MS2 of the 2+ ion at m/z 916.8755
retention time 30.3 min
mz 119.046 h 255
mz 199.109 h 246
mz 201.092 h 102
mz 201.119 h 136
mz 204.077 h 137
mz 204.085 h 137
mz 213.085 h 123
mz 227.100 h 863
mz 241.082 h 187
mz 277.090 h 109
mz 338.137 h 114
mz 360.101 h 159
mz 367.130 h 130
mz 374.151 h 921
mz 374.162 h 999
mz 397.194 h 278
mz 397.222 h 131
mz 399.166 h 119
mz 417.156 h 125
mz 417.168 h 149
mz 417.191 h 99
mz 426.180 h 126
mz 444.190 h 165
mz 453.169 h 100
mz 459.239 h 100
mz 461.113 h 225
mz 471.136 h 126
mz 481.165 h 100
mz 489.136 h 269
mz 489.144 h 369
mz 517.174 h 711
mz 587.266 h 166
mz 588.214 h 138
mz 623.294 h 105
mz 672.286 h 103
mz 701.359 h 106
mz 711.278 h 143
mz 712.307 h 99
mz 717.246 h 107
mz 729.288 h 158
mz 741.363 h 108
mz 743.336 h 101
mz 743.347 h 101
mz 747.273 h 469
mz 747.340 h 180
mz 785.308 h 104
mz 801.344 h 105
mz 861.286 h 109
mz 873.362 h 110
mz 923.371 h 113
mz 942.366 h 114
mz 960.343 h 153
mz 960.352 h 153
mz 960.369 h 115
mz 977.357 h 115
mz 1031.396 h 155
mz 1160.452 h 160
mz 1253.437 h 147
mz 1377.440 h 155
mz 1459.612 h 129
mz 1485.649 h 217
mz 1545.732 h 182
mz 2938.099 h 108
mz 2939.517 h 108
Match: DDEEVEGWAEAVEPEE [0.99]
Molecular formula: C77H109N17O35; Error: +5.0 ppm; Share of listed intensity explained: 20%; Bonds covered: 8 of 15; Species: Homo sapiens; Precursor neutral mass: 1831.736 Da; Stretches of unproven order: D1-E3, G7-W8, A11-E13, P14-E16
Assignments: 360.101 = b(3), 374.151 = y(3), 471.136 = b(4)-H2O, 489.144 = b(4), 588.214 = b(5), 717.246 = b(6), 942.366 = b(8)-H2O, 960.352 = b(8), 1031.396 = b(9), 1160.452 = b(10), 1459.612 = b(13)

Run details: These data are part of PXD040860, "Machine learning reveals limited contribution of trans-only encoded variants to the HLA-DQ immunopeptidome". The origin of the sample is Homo sapiens. Conditions of this sample: run type: fraction series; strain: IHW09084; material: HLA-homozygous B lymphoblastoid cells; medium: RPMI with 15% fetal bovine serum and sodium pyruvate; extract: HLA-DQ-bound peptides (SPVL3 antibody affinity eluate); fraction: RP-HPLC fraction 22. The peptides were analyzed without enzymatic digestion. The spectra were recorded on TripleTOF 5600.